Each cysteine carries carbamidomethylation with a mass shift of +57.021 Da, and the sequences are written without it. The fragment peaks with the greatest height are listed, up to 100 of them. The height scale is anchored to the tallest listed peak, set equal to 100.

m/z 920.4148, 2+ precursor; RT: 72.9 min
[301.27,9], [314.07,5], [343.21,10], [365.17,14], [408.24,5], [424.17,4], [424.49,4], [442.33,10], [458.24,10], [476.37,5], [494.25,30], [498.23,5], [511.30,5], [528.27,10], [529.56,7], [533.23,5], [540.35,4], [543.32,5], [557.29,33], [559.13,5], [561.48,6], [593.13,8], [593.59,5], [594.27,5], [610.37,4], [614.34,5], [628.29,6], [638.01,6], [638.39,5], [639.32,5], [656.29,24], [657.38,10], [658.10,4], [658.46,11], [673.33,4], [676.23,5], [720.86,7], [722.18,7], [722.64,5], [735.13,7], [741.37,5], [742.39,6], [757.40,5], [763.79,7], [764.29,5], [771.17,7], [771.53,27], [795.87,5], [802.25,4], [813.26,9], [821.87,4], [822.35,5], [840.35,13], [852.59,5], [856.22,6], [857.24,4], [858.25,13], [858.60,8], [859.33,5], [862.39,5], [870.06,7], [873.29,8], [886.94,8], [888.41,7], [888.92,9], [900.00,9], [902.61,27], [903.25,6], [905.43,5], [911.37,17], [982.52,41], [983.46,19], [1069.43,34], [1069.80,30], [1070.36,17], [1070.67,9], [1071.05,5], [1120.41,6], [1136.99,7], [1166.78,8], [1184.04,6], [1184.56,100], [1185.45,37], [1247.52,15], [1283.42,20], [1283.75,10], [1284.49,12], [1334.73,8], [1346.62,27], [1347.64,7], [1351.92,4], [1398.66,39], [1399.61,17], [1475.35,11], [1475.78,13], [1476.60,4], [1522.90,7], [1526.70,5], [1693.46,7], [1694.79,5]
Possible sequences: {"VDVQDVDSPYEVEAM[Oxidation]K": "very strong"}
Modifications: oxidation on M15
Calculated monoisotopic mass: 1838.8244 Da
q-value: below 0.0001
Stretches of unproven order: V1-D2, P9-E11, A14-K16
What each peak is:
y10 1184.56
y8 982.52
y12 1398.66
y10 isotope 1185.45
y9 1069.43
b5 557.29
y4 494.25
b7 771.53
b12 1346.62
b6 656.29
y8 isotope 983.46
precursor-H2O++ 911.37
y12 isotope 1399.61
b11 1247.52
y3 365.17
b8-H2O 840.35
b13 1475.78
y11 1283.75
b6 isotope 657.38
b4 442.33
y14++ 813.26
b12 isotope 1347.64
a6 628.29
b6-H2O 638.39
y13 1526.70
b3 314.07
b5-NH3 540.35
b13 isotope 1476.60
b4-H2O 424.17

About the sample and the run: Sample organism: Prymnesium parvum. The sample: strain: 12B1; material: lyophilized cell pellet; extract: tryptic peptides (urea/SDS lysate). The digesting enzyme was trypsin. Mass spectrometer: Orbitrap Fusion. Fragmentation method: CID. Fragment masses are of low resolution, good to about 0.5 m/z.